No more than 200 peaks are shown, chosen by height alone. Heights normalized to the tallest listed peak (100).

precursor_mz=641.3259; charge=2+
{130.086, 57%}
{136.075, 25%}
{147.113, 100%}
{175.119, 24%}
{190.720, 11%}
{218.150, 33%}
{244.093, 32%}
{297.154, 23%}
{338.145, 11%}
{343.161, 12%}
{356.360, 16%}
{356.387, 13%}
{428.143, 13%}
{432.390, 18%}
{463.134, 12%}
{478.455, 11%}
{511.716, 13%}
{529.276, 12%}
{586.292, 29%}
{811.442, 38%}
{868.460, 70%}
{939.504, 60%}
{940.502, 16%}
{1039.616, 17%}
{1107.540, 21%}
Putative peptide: ADGVAGPKGPAGER
Confidence: 90%
PTMs: none
Elemental formula: C53H88N18O19
Precursor error: -7.8 ppm
Explained intensity: 46%
Protein match: Collagen alpha-1(I) chain (COL1A1, P02452)
Cleavage: one end was not made by the enzyme
Fragment ions:
175.119  y1
529.276  y5
586.292  y6
811.442  y8
868.460  y9
939.504  y10
244.093  b3
343.161  b4
1107.540  b13
940.502  y10+i

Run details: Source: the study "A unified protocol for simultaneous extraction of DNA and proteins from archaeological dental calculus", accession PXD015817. The analysed material came from Homo sapiens. Experimental condition: material: archaeological dental calculus. Proteolytic enzyme: trypsin. The instrument used was Q Exactive.